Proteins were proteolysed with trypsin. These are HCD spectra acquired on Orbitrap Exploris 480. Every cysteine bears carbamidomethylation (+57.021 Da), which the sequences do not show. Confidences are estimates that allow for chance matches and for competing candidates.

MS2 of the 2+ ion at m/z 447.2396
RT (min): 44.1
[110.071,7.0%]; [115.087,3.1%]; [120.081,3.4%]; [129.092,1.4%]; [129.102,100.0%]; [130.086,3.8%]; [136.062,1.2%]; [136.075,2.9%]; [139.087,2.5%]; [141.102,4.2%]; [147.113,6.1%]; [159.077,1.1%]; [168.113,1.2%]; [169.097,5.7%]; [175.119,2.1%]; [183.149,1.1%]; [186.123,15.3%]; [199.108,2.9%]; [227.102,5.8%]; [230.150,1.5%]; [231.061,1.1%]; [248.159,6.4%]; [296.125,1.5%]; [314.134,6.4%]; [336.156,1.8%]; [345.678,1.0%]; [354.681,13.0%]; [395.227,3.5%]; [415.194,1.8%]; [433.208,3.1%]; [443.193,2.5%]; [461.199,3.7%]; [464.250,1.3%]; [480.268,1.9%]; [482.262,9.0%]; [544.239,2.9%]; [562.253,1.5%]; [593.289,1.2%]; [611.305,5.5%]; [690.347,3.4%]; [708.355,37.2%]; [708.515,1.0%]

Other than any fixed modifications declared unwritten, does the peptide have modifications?
No, none.

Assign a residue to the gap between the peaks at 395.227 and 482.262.
With a residue mass of 87.032, serine (S) matches the gap of 87.035.

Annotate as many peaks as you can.
120.08 Imm-F | 129.10 y1-H2O | 130.09 y1-NH3 | 147.11 y1 | 168.11 b2-H2O | 169.10 b2-NH3 | 186.12 b2 | 199.11 PE-CO internal | 227.10 PE internal | 230.15 y2-H2O | 248.16 y2 | 296.13 PES-H2O internal | 314.13 PES internal | 336.16 SFT internal | 345.68 y6-H2O++ | 354.68 y6++ | 395.23 y3 | 461.20 PESF internal | 464.25 y4-H2O | 482.26 y4 | 562.25 PESFT internal | 593.29 y5-H2O | 611.31 y5 | 690.35 y6-H2O | 708.36 y6

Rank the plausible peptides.
GKPESFTK, 99%

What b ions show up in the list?
b2.

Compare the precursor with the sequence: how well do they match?
Theoretical m/z 447.2400; mass error -0.9 ppm.

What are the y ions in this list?
y1, y2, y3, y4, y5 and y6.